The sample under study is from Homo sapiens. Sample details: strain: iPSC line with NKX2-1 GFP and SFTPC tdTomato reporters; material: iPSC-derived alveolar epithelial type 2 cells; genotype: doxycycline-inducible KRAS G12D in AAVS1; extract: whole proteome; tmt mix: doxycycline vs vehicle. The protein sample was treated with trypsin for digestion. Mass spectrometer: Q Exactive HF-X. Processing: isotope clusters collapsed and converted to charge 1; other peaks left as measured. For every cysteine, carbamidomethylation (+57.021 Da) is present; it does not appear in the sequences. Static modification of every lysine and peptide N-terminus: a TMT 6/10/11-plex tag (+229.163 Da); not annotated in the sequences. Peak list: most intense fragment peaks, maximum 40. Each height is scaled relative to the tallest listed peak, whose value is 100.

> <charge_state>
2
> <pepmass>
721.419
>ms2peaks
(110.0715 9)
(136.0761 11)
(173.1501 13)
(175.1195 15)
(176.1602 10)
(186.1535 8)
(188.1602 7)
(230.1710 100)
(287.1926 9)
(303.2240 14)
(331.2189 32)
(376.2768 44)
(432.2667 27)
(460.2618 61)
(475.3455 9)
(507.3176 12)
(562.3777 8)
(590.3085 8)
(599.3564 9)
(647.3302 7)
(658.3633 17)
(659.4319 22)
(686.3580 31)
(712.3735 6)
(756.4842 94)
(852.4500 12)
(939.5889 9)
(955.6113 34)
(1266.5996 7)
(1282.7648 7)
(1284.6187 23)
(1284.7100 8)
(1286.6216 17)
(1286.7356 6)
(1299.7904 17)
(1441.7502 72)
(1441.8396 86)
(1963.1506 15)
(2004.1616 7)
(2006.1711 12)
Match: TEPEPPSVK (99%)
PTMs: only the fixed ones
Theoretical neutral mass: 1440.8230 Da
Cleavages seen: 7 of 8
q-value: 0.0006
From protein: DNA polymerase delta subunit 3 (POLD3, Q15054)
Position in protein: 365-373
Taxon: Homo sapiens
Stretches of unproven order: P3-E4
Peak assignments: 230.1710 whole tag; 756.4842 y5; 1441.8396 precursor; 460.2618 b2; 376.2768 y1; 331.2189 b1; 686.3580 b4; 432.2667 a2; 659.4319 y4; 658.3633 a4; 303.2240 a1; 475.3455 y2; 562.3777 y3